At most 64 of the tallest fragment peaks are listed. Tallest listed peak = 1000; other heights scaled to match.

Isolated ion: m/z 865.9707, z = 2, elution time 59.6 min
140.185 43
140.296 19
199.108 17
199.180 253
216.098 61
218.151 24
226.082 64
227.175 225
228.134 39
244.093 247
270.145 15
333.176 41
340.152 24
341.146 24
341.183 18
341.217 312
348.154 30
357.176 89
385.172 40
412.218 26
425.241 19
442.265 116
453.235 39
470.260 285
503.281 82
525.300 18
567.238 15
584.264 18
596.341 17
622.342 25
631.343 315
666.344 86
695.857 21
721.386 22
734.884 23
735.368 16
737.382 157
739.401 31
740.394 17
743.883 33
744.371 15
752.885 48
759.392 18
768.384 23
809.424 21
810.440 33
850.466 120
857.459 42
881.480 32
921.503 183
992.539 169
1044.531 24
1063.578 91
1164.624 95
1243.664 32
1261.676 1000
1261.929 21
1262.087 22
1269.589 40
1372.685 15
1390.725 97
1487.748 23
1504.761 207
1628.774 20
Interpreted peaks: 1261.68: y(13), 631.34: y(13)++, 341.22: b(3), 470.26: b(4), 199.18: a(2), 244.09: internal NE, 227.18: b(2), 1504.76: y(15), 921.50: y(9), 992.54: y(10), 737.38: y(7), 850.47: y(8), 442.27: a(4), 1390.73: y(14), 1164.62: y(12), 1063.58: y(11), 357.18: internal INE, 666.34: y(6), 503.28: y(5), 226.08: internal NE-H2O, 216.10: internal NE-CO, 752.89: y(15)++, 857.46: precursor-NH3++, 333.18: y(3), 453.24: b(4)-NH3, 228.13: internal IN, 810.44: b(8), 743.88: y(15)-H2O++, 1243.66: y(13)-H2O, 739.40: b(7), 412.22: internal PTAAA, 622.34: y(13)-H2O++, 341.15: internal NEP, 218.15: y(2), 1487.75: y(15)-NH3, 721.39: b(7)-H2O, 695.86: y(14)++, 809.42: y(16)++, 341.18: internal PTAA, 525.30: internal PTAAAI, 199.11: internal PT, 270.15: internal PTA, 744.37: y(15)-NH3++
Candidate peptides:
#1 IINEPTAAAIAYGLDAK (prob. 99%)
Mods: none | Share of listed intensity explained: 91% | Bonds covered: 14 of 16 | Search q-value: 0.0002 | Protein: Ribosome-associated molecular chaperone sks2 (sks2, Q10284) | Residues: 174-190 | Protein's organism: Schizosaccharomyces pombe

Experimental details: The sample was sourced from Schizosaccharomyces pombe. Tandem affinity purification of Cwf28-TAP complexes; DTT reduction, iodoacetamide alkylation, overnight trypsin digestion, C18 microtip cleanup; nanoLC C18 60-min gradient on Orbitrap Elite, DDA Top15 HCD; technical duplicates; MaxQuant iBAQ. The sample: strain: h- cwf28-TAP::KanMX4; genotype: Cwf28 C-terminally TAP-tagged; material: tandem affinity purification eluate from cells; treatment: bait: Cwf28-TAP; medium: YE + 5S, 32 °C; extract: tandem affinity purification, tryptic digest. The protein sample was treated with trypsin for digestion. The instrument was LTQ Orbitrap Elite, and the fragmentation method was HCD.